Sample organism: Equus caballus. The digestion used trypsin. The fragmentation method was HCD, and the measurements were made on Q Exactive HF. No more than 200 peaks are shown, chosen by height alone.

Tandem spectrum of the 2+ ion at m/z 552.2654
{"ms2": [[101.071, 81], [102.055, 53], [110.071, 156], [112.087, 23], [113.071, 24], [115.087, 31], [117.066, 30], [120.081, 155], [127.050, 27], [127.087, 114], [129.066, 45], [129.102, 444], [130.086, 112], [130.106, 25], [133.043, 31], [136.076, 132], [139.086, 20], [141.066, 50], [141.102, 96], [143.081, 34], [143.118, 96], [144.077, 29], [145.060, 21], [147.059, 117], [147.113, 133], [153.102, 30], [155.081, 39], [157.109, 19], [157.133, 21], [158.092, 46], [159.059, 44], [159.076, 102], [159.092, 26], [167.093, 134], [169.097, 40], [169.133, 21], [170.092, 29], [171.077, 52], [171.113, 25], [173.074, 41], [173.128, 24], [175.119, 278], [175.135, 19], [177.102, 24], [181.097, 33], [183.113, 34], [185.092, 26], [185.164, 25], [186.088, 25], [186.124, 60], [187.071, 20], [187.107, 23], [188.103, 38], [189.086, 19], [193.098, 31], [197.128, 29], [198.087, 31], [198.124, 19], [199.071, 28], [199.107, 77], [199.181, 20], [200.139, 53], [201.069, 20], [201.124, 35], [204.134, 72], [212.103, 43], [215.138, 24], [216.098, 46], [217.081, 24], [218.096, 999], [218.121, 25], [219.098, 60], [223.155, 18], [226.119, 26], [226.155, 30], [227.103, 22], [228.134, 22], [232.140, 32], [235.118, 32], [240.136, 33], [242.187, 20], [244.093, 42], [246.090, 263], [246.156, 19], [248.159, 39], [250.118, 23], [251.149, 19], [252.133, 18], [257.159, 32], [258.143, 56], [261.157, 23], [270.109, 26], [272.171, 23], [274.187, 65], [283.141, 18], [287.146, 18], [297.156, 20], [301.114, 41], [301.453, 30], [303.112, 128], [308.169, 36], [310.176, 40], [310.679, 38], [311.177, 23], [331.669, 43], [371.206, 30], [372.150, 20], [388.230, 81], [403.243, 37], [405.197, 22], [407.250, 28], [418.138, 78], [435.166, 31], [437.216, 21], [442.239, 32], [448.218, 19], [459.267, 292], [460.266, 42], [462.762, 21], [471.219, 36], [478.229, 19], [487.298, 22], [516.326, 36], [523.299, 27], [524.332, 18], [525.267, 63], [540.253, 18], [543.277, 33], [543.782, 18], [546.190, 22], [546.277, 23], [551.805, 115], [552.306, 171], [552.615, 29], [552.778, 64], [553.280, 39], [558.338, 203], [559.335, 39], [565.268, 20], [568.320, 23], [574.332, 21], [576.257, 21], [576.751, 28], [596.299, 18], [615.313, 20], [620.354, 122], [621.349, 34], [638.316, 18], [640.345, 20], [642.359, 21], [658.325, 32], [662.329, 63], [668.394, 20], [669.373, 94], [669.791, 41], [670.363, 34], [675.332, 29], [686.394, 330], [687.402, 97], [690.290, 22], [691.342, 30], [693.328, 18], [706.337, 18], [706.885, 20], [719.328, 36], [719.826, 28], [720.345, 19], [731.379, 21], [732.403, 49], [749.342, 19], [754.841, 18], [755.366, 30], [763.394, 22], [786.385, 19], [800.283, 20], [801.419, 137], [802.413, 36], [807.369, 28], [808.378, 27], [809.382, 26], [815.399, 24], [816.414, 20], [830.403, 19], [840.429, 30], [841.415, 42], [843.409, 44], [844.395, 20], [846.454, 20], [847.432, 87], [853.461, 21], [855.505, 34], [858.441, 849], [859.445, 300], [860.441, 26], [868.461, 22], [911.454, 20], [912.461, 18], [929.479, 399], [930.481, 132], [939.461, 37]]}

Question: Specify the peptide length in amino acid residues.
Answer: Length: 10 residues.

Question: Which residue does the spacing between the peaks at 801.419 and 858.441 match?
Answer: Here the gap is 57.022, a match for glycine (G) with its residue mass of 57.021.

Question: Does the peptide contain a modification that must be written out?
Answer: Yes, as follows: carbamylation on the N-terminus.

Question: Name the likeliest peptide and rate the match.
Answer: [Carbamyl]-MAGDQVANVR
Confidence in the match: high
Alternative assignments: none close

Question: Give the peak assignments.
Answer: 101.071 [Imm-Q]; 112.087 [Imm-R-NH3]; 129.066 [AG internal]; 143.118 [VA-CO internal]; 147.059 [a1]; 157.109 [y1-H2O]; 158.092 [y1-NH3]; 171.113 [VA internal]; 175.119 [y1]; 186.088 [AN internal]; 200.139 [QV-CO internal]; 216.098 [DQ-CO internal]; 218.096 [a2]; 219.098 [a2 isotope]; 228.134 [QV internal]; 244.093 [DQ internal]; 246.090 [b2]; 257.159 [y2-NH3]; 274.187 [y2]; 301.114 [GDQ internal]; 303.112 [b3]; 371.206 [y3-NH3]; 372.150 [AGDQ internal]; 388.230 [y3]; 418.138 [b4]; 442.239 [y4-NH3]; 459.267 [y4]; 460.266 [y4 isotope]; 558.338 [y5]; 669.373 [y6-NH3]; 686.394 [y6]; 687.402 [y6 isotope]; 801.419 [y7]; 840.429 [y8-H2O]; 841.415 [y8-NH3]; 858.441 [y8]; 859.445 [y8 isotope]; 860.441 [y8 2nd isotope]; 929.479 [y9]; 930.481 [y9 isotope]

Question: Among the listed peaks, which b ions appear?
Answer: b2, b3 and b4.

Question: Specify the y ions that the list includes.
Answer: y1, y2, y3, y4, y5, y6, y7, y8 and y9.

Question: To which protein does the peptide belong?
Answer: Protein phosphatase 2 scaffold subunit Abeta (PPP2R1B, A0A3Q2I7U7), residues 540 to 549.

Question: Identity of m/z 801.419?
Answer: That's y7 at m/z 801.419, in other words the last 7 residues (DQVANVR), charge 1+.